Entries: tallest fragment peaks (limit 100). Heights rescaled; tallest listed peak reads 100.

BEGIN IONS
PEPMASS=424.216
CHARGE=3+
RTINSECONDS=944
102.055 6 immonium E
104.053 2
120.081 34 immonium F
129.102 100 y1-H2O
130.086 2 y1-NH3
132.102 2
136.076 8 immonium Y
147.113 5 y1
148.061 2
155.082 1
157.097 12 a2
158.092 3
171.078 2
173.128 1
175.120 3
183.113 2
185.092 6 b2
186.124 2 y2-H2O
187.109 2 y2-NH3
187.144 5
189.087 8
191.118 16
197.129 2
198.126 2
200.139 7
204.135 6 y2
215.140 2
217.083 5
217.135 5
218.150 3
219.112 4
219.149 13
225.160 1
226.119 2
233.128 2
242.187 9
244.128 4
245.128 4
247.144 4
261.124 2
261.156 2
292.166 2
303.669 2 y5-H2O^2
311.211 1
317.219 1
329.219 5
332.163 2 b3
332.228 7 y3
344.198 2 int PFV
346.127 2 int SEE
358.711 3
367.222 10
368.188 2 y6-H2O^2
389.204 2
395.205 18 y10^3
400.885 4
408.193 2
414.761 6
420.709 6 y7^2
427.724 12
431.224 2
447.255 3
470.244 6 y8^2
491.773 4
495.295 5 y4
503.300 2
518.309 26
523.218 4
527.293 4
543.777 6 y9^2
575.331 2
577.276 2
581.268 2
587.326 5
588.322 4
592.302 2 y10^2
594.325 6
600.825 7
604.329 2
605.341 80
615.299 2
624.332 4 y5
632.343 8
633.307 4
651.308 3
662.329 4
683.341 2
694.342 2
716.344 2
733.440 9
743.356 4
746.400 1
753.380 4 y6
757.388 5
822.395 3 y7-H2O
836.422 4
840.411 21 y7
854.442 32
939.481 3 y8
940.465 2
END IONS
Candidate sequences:
- SPFVSEEYKGK, probability 0.99
Molecular formula: C58H87N13O19; Calculated mass: 1269.6241 Da; Cleavages seen: 10 of 10; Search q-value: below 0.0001; Species: Cellulophaga lytica

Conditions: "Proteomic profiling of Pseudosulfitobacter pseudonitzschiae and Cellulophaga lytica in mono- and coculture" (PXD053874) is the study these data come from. Organisms in this study: Cellulophaga lytica and Pseudosulfitobacter pseudonitzschiae. Sample details: material: cells from agar colonies; medium: RMAR agar (1.2% agar). The digest was prepared with trypsin. Spectra were acquired by HCD fragmentation; the instrument was Orbitrap Exploris 480.